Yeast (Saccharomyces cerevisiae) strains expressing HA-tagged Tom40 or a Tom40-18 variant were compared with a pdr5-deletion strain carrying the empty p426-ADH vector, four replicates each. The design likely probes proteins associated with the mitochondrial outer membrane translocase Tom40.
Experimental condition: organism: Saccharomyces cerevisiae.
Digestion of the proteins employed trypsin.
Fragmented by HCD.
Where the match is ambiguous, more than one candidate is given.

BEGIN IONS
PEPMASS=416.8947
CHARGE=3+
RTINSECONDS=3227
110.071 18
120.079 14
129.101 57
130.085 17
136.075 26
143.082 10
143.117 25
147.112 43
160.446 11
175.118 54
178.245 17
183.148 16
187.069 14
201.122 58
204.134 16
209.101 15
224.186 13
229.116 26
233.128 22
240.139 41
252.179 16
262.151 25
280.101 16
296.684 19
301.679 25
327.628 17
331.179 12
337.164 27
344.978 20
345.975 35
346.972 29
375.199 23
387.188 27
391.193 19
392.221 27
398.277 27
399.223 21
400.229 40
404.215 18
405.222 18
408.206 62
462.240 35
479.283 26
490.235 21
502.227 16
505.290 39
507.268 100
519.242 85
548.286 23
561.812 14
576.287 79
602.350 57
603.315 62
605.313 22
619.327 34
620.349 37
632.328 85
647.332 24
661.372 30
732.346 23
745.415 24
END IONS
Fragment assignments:
576.287 b5
129.101 y1-H2O
602.350 y6
147.112 y1
505.290 y5
462.240 b4
619.327 a6
392.221 y4
301.679 y6^2+
647.332 b6
399.223 internal PLST
405.222 b3
130.085 y1-NH3
204.134 y2
120.079 immonium F
Possible identities:
1. RFTGNAPLSTGK 0.99
Mods: none
Chemical formula: C54H89N17O17
Error: +0.0 ppm
Matched intensity: 27%
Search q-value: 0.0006